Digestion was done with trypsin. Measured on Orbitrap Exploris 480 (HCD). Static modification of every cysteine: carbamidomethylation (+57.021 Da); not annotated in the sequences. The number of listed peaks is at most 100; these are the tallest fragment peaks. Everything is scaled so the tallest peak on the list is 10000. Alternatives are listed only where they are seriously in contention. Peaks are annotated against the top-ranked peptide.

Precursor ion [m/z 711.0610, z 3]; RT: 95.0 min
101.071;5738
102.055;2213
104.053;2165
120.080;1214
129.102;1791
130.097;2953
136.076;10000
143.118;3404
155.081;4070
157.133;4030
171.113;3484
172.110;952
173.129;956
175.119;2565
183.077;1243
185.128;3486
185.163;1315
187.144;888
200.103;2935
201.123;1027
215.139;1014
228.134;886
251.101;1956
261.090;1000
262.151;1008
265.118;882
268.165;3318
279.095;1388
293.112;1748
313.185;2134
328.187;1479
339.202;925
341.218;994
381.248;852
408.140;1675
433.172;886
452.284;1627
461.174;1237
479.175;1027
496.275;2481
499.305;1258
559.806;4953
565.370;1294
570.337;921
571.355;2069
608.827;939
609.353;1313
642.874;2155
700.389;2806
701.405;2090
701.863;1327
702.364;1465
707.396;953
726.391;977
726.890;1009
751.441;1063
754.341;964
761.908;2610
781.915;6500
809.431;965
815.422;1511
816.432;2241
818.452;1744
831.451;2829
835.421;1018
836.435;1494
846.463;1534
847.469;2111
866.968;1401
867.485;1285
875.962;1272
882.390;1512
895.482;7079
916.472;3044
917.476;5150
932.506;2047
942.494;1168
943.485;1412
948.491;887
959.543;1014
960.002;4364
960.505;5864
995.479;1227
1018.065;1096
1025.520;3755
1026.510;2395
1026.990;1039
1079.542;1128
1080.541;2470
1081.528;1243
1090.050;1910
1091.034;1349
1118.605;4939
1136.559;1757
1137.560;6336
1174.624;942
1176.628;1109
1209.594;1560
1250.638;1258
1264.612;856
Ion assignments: immonium Y = 136.076; y11²⁺ = 559.806; y11 = 1118.605; b2 = 155.081; b3 = 268.165; y15²⁺ = 761.908; y1 = 175.119; b5 = 496.275; immonium E = 102.055; y18²⁺ = 932.506; y16²⁺ = 818.452; y8 = 836.435; y17-H2O²⁺ = 866.968; y17²⁺ = 875.962; b8 = 751.441; y14²⁺ isotope = 726.890; y14²⁺ = 726.391; y7 = 707.396; y6 = 570.337; GVA internal = 228.134; b4 = 381.248
Call: PGILDIAAYVPGKEHAPGVAR (confidence 0.99)
Modifications: none; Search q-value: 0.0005; Precursor neutral mass: 2130.161 Da